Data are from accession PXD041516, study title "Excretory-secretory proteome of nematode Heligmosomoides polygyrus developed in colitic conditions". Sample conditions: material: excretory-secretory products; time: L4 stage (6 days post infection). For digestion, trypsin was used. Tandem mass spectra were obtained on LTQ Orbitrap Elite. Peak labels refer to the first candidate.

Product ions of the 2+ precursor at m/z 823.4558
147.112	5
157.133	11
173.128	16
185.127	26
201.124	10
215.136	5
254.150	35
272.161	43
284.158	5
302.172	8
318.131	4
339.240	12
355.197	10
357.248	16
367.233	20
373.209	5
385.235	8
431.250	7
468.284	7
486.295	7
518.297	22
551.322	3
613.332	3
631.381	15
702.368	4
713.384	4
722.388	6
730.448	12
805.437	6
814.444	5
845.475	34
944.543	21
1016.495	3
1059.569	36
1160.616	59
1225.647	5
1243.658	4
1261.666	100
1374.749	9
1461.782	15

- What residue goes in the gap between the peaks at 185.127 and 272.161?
  The interval measures 87.034 and matches serine (S), residue mass 87.032.

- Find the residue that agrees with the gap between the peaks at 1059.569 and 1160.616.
  Between the peaks lies a gap of 101.047, matching threonine (T), for which the residue mass is 101.048.

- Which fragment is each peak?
  * 147.112 = y1
* 518.297 = y5
* 631.381 = y6
* 730.448 = y7
* 845.475 = y8
* 944.543 = y9
* 1059.569 = y10
* 1160.616 = y11
* 1261.666 = y12
* 1374.749 = y13
* 1461.782 = y14
* 185.127 = b2
* 272.161 = b3
* 486.295 = b5
* 702.368 = b7
* 1243.658 = y12-H2O
* 722.388 = y14-H2O^2
* 254.150 = b3-H2O
* 367.233 = b4-H2O
* 468.284 = b5-H2O
* 157.133 = a2
* 814.444 = p-H2O^2
* 173.128 = internal SI-CO
* 201.124 = internal SI
* 302.172 = internal SIT
* 318.131 = internal TTD
* 373.209 = internal ASIT

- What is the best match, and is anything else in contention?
  LASITTDVDVISNAVK
How sure: 0.99

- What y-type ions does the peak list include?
  y1, y5, y6, y7, y8, y9, y10, y11, y12, y13 and y14.

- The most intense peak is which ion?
  That's y12 at m/z 1261.666, in other words the last 12 residues (TTDVDVISNAVK), charge 1+.

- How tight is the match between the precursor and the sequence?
  m/z (calc) = 823.4540; error = +2.2 ppm.